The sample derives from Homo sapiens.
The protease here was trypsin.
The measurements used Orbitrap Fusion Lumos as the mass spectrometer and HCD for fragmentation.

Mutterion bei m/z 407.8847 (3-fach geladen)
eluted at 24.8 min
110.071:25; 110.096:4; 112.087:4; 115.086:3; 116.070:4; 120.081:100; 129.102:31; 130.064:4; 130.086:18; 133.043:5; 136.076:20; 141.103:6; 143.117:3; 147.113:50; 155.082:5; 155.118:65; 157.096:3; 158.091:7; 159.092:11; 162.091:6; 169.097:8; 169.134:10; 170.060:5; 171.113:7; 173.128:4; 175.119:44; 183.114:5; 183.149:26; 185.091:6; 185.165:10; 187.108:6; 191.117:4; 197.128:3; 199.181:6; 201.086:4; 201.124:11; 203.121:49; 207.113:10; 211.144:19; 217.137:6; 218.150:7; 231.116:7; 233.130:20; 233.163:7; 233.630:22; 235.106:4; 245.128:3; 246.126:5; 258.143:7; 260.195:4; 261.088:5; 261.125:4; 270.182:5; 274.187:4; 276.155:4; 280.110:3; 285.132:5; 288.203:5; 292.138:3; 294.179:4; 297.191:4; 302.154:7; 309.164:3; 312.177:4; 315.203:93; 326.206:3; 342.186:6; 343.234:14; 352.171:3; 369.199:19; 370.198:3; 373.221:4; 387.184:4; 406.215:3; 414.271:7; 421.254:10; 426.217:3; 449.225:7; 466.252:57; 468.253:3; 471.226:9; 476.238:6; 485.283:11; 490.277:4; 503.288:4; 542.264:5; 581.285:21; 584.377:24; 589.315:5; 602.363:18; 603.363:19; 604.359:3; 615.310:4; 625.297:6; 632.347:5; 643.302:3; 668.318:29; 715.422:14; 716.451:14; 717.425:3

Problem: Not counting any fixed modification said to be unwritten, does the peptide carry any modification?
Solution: Modifications to report: none.

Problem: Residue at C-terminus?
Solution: Arginine, written R.

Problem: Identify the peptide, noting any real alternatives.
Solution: PLMEATLPGHR - near certain

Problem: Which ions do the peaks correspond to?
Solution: 110.071 is immonium H, 112.087 is immonium R-NH3, 158.091 is y1-NH3, 175.119 is y1, 183.149 is a2, 211.144 is b2, 233.630 is y4 2+, 292.138 is internal PGH, 312.177 is y2, 342.186 is b3, 352.171 is y3-NH3, 369.199 is y3, 449.225 is y4-NH3, 466.252 is y4, 471.226 is b4, 542.264 is b5, 625.297 is b6-H2O

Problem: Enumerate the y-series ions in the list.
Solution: y1, y2, y3 and y4.

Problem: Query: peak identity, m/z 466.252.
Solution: Peak at m/z 466.252, assigned y4: the last 4 residues (PGHR), charge 1+.

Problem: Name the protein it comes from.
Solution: Sialidase-3 (NEU3, Q9UQ49), residues 75 to 85.

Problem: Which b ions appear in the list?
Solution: b2, b3, b4 and b5.